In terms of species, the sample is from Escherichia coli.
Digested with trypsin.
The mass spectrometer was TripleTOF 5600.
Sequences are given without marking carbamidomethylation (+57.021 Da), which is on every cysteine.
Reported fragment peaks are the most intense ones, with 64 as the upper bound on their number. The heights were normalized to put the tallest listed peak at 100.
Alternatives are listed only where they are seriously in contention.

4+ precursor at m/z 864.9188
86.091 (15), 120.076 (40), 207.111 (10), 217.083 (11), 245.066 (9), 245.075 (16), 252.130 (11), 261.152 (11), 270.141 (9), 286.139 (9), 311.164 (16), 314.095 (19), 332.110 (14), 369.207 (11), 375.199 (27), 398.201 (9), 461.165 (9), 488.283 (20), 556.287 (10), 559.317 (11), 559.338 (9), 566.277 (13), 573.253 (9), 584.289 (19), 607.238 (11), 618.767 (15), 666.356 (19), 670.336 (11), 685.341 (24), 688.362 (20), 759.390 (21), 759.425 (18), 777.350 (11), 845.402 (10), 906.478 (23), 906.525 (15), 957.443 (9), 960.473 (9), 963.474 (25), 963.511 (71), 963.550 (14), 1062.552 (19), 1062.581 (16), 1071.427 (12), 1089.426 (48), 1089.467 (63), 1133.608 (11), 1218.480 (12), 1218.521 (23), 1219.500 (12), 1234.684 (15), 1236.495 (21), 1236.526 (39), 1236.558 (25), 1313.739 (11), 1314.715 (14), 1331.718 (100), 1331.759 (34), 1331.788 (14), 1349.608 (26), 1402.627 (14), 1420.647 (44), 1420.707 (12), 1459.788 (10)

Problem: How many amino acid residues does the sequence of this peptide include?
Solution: It has 31 residues.

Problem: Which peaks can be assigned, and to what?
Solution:
| m/z | ion |
|---|---|
| 217.083 | internal ES |
| 245.075 | internal ED |
| 261.152 | y2 |
| 286.139 | internal AVD |
| 332.110 | internal DES |
| 375.199 | y3 |
| 398.201 | b4 |
| 488.283 | y4 |
| 556.287 | a5 |
| 559.317 | y5 |
| 566.277 | b5-H2O |
| 584.289 | b5 |
| 666.356 | y13^2 |
| 685.341 | b6 |
| 688.362 | y6 |
| 759.390 | y7 |
| 906.478 | y8 |
| 960.473 | y18-H2O^2 |
| 963.474 | y9 |
| 1062.552 | y10 |
| 1071.427 | b9-H2O |
| 1089.426 | b9 |
| 1133.608 | y11 |
| 1218.480 | b10-H2O |
| 1236.495 | b10 |
| 1331.718 | y13 |
| 1349.608 | b11 |
| 1402.627 | b12-H2O |
| 1420.647 | b12 |

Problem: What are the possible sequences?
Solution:
* PVNSWTCEDFLAVDESFQPTAVGFAEALNNK (confidence 0.99)

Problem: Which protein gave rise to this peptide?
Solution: Acid stress chaperone HdeA (hdeA, P0AET0), residues 33 to 63.

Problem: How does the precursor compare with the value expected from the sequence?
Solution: Taking 864.9068 as the calculated m/z, the error equals +13.9 ppm.